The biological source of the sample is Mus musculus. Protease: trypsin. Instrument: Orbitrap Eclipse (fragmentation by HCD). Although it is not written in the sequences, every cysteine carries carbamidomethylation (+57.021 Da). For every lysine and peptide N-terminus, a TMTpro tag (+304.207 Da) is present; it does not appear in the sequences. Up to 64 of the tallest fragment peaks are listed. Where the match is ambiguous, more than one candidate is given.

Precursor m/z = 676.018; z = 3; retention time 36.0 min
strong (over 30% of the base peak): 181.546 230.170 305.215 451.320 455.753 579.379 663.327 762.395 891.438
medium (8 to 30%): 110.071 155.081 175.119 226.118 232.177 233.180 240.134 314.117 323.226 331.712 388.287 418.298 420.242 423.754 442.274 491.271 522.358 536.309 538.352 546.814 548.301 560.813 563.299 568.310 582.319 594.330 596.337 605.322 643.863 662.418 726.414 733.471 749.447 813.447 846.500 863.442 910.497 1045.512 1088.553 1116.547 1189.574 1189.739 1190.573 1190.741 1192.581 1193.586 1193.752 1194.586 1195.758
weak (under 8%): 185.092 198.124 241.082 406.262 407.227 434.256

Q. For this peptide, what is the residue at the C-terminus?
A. Lysine, written K.

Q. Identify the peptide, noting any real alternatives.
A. DQDVEPGAPSM(+15.99)GAK (confidence 99%)

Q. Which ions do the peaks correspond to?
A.
  891.438 b5
  451.320 y1
  663.327 b3
  579.379 y3
  455.753 y6^2+
  762.395 b4
  305.215 tag ion
  155.081 int. PG
  846.500 y6-64
  423.754 y6-64^2+
  910.497 y6
  522.358 y2
  1116.547 b8
  420.242 b1
  863.442 a5
  1045.512 b7
  226.118 int. PGA
  813.447 y5
  749.447 y5-64
  568.310 y9^2+
  1088.553 a8
  548.301 b2
  536.309 y9-64^2+
  662.418 y4-64
  726.414 y4
  491.271 y7^2+
  185.092 int. PS
  407.227 y5^2+

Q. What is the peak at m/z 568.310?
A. You are looking at y9^2+ at m/z 568.310, which corresponds to the last 9 residues (PGAPSMGAK), charge 2+.